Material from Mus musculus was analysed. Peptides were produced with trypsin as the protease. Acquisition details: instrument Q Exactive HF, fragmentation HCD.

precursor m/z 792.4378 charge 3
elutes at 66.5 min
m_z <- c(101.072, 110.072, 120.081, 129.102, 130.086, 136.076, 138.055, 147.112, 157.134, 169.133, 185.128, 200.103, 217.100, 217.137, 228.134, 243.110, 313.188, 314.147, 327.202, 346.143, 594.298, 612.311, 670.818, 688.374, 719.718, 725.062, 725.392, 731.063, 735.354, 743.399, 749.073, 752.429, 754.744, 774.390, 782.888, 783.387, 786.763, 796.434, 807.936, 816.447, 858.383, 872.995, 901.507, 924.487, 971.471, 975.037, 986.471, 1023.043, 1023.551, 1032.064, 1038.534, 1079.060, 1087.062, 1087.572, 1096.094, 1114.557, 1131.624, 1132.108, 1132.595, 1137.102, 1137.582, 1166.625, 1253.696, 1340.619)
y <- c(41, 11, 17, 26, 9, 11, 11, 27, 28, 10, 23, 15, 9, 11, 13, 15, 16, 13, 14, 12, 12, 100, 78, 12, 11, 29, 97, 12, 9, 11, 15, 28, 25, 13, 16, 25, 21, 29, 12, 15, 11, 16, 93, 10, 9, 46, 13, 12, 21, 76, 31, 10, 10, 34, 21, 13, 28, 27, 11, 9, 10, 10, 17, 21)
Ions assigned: y(1) +K = 147.112, y(11) = 1253.696, y(13) 2+ +HL = 752.429, y(14) 2+ +Q = 816.447, y(15) 2+ +L = 872.995, y(16) 2+ +G = 901.507, y(17) 2+ +F = 975.037, y(18) 2+ +N = 1032.064, y(18) 3+ = 688.374, y(19) 2+ +Q = 1096.094, y(19) 3+ = 731.063, y(20) 2+ +A = 1131.624, y(20) 3+ = 754.744, b(2) +IA = 185.128, b(3) +Q = 313.188, y(1)-H2O = 129.102, y(1)-NH3 = 130.086, y(14)-NH3 2+ = 807.936, y(18)-NH3 2+ = 1023.551, y(19)-NH3 2+ = 1087.572, a(2) = 157.134, prec-NH3 3+ = 786.763, int AQN = 314.147, imm Q = 101.072, imm H = 110.072, imm F = 120.081
First choice: IAQNFGLQHLSSGHLLRENLK, probability 0.99
Modifications: none
Formula: C105H171N33O30
Matched intensity: 47%
Cleavages seen: 10 of 20
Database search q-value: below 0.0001
Protein: Adenylate kinase 4, mitochondrial (Ak4, Q9WUR9)
Position in protein: 25-45
Species: Mus musculus
Observed mass: 2374.292 Da